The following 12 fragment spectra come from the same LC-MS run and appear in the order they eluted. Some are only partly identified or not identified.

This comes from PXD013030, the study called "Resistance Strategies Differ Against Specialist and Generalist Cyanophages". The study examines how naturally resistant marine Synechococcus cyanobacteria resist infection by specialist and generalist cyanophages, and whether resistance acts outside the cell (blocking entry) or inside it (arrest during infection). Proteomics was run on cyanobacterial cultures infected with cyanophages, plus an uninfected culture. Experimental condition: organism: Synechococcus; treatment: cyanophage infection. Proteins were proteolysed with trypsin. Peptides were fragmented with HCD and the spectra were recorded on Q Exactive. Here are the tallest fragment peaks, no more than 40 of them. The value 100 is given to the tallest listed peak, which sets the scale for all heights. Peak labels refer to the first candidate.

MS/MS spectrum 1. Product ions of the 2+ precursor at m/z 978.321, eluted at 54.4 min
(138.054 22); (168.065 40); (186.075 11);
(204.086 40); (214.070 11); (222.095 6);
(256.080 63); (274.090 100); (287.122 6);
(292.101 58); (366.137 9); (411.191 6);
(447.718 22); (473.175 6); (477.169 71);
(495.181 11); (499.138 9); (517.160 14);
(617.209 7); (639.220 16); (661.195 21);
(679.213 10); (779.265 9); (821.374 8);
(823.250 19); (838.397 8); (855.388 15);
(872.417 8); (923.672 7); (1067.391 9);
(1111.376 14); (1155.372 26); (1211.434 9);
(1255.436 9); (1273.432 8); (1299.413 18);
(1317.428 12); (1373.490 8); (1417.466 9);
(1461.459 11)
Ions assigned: no ion series assigned
Best candidate: unknown

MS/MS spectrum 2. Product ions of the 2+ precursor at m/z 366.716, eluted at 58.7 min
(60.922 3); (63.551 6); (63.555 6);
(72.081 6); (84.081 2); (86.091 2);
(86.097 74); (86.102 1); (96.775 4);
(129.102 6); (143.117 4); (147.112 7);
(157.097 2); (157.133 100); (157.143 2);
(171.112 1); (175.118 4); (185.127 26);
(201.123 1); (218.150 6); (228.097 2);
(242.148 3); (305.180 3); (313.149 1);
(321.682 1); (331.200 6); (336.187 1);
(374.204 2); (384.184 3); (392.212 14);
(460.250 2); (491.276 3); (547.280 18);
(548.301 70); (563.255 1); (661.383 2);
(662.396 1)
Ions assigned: no ion series assigned
Best candidate: no reliable match

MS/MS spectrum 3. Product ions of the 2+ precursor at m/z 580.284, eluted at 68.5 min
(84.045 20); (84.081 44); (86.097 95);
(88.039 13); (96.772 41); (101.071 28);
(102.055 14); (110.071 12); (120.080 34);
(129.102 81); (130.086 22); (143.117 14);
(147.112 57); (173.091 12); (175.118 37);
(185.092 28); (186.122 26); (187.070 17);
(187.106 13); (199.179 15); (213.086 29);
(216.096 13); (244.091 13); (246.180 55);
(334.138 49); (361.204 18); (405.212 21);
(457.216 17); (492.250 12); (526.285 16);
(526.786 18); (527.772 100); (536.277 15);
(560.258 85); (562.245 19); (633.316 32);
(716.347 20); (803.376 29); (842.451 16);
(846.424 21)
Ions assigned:
y1: 175.118
y4: 560.258
y6: 716.347
y7: 803.376
y8-18^2: 457.216
imm. Q-17: 84.045
imm. L/I: 86.097
imm. D: 88.039
imm. Q: 101.071
Best candidate: IDQSGVPC[+57.0215]QR (low, 55%)

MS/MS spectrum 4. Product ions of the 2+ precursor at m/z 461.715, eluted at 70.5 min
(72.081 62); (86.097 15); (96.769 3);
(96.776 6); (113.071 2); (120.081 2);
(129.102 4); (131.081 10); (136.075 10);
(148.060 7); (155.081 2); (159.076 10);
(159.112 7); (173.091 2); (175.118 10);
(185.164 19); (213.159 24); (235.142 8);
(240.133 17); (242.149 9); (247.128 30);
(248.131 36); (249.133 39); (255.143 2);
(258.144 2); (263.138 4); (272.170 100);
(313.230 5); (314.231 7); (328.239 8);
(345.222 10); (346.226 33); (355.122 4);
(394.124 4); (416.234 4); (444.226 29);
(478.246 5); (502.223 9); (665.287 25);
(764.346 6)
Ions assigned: no ion series assigned
Best candidate: unknown

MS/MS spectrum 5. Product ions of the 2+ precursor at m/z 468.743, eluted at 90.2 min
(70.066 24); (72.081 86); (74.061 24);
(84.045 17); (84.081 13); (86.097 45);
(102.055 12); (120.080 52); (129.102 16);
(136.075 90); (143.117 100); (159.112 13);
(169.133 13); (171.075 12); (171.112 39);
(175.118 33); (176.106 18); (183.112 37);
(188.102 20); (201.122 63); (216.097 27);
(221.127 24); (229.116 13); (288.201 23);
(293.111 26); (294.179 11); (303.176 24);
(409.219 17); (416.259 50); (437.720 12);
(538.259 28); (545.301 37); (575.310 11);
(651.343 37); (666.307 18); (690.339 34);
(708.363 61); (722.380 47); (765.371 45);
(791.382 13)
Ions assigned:
y1: 175.118
y2: 288.201
y3: 416.259
y4: 545.301
y5: 708.363
b2: 229.116
a2: 201.122
imm. E-18: 84.045
imm. L/I: 86.097
imm. E: 102.055
imm. Y: 136.075
Best candidate: DIYEQLR (fairly high, 90%)
PTMs: none
Calculated monoisotopic mass: 935.4712 Da

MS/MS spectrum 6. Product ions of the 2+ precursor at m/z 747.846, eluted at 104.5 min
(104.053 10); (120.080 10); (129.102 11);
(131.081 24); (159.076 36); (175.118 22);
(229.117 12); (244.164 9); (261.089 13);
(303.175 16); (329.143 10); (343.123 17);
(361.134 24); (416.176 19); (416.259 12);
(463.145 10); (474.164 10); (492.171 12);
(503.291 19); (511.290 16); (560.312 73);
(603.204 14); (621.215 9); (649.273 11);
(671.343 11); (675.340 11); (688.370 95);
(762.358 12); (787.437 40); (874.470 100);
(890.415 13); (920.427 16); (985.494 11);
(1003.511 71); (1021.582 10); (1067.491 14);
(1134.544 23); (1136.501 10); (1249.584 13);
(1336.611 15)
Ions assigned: no ion series assigned
Best candidate: no confident match

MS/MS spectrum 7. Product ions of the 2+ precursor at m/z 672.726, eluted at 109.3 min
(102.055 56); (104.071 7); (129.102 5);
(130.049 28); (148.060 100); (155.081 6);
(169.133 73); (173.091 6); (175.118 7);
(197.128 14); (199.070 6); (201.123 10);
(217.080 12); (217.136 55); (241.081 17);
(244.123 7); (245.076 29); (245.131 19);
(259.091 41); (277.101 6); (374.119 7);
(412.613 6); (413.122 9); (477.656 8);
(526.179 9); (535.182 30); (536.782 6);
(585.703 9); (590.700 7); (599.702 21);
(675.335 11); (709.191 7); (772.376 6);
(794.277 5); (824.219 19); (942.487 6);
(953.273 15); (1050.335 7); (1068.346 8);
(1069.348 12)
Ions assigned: no ion series assigned
Best candidate: no reliable match

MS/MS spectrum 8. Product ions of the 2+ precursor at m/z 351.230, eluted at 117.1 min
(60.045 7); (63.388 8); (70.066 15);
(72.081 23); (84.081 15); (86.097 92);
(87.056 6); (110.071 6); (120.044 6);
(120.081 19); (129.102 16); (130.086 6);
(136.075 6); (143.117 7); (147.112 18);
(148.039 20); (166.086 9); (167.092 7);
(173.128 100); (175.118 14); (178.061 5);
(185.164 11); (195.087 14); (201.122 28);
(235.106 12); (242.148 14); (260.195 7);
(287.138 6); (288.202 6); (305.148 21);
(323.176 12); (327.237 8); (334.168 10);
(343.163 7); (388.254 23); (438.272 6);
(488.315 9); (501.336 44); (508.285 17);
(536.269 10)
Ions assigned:
y1: 147.112
y4: 388.254
y5: 501.336
b2: 201.122
y1-18: 129.102
y1-17: 130.086
a1: 60.045
a2: 173.128
internal-ALG: 242.148
imm. K-17: 84.081
imm. L/I: 86.097
Best candidate: SLLALGK (low, 45%)

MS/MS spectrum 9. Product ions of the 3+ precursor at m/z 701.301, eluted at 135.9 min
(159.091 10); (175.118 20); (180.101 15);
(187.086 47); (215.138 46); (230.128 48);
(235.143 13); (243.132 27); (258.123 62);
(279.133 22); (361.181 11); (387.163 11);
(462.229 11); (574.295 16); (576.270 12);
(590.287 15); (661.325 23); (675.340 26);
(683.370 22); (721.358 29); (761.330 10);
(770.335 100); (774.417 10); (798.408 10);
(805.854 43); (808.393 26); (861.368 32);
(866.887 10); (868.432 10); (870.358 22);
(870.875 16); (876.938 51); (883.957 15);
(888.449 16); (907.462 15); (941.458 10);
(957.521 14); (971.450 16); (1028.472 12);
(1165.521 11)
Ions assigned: no ion series assigned
Best candidate: no peptide assigned

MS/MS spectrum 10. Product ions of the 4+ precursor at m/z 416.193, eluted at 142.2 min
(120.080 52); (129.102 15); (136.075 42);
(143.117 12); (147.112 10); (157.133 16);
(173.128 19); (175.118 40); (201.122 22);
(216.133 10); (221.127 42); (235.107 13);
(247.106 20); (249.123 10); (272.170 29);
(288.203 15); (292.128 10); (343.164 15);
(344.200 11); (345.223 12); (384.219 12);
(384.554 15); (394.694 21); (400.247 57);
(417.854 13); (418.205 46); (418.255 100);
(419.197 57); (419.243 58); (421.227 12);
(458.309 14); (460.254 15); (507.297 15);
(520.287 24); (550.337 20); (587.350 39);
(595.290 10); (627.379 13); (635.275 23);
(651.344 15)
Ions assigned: no ion series assigned
Best candidate: none found

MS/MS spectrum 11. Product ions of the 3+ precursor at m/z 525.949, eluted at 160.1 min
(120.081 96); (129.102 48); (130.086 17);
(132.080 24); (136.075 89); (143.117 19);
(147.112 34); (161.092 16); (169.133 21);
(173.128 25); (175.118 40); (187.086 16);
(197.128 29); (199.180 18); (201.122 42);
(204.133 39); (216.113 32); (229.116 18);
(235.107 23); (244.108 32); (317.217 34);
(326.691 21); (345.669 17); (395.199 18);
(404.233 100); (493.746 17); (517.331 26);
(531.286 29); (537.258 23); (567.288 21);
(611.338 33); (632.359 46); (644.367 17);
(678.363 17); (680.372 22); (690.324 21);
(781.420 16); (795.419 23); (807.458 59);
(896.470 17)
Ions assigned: no ion series assigned
Best candidate: no reliable match

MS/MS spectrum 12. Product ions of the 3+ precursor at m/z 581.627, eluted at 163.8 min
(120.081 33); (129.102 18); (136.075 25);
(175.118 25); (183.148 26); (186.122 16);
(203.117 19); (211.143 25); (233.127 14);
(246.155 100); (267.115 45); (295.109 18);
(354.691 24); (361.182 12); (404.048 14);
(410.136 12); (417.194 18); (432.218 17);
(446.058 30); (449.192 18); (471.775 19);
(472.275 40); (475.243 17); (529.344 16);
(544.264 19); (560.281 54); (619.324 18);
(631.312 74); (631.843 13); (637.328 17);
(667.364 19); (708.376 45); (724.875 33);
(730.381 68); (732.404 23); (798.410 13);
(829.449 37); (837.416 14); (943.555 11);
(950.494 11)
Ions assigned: no ion series assigned
Best candidate: unidentified